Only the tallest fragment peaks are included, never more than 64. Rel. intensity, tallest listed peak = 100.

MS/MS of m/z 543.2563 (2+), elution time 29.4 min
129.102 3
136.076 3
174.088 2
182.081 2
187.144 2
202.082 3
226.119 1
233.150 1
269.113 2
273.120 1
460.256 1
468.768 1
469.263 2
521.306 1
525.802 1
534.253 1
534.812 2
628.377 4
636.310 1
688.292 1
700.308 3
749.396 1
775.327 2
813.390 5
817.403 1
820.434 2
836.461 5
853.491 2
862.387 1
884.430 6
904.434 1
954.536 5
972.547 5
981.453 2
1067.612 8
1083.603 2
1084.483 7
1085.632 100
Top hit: NSALRQM[Oxidation]SY [99%]
Mods: oxidation on M7 | Monoisotopic mass: 1084.4971 Da | Precursor error: +0.8 ppm | Backbone bonds with an ion: 5 of 8 | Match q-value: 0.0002 | Order not shown by the fragments: N1-S2, R5-M7
Assigned peaks:
ion	m/z
y1	182.081
y2	269.113
y5	700.308
y6	813.390
y7	884.430
b2	202.082
b3	273.120
b7	817.403
b8	904.434
y5-CH4SO	636.310
y6-CH4SO	749.396
y7-CH4SO	820.434
a2	174.088
precursor-H2O++	534.253
Imm-Y	136.076

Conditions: Sample from Homo sapiens. The sample: material: primary tumor tissue (colon); clinical group: colorectal signet ring cell carcinoma; extract: HLA class I peptides (W6/32 immunoprecipitation). Digestion protocol: none (no protease). For these measurements the instrument was Orbitrap Ascend.